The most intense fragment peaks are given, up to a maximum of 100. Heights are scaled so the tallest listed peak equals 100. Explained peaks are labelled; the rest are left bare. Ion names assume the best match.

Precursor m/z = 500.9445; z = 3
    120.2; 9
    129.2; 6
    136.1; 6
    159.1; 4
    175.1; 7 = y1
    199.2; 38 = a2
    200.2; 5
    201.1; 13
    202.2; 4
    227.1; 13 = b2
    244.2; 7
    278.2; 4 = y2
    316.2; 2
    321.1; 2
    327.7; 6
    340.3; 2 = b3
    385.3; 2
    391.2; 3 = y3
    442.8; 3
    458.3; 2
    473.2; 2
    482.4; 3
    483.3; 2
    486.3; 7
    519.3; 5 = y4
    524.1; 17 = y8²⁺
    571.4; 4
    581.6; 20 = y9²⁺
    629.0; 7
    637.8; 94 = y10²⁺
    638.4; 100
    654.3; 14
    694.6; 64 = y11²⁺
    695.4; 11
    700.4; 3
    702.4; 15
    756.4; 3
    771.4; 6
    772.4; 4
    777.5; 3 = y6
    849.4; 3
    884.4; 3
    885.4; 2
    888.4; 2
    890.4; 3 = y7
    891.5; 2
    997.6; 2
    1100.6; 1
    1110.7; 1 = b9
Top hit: LLLDRLEEQICR
Match confidence: high, 99%
Modified residues: none; Chemical formula: C64H113N19O20S; Theoretical neutral mass: 1499.8130 Da; Mass error: -0.9 ppm; Matched intensity: 50%; Cleavages seen: 10 of 11; Observed mass: 1499.812 Da

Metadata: The biological source of the sample is Mus musculus. The sample: strain: TX1072 female embryonic stem cell line or derived clone; material: embryonic stem cell nuclear extract; extract: anti-FLAG immunoprecipitation, on-bead digest. enzyme=trypsin. Spectra were recorded on Orbitrap Fusion using HCD fragmentation. Low-resolution MS/MS; allow 0.5 m/z on fragment masses.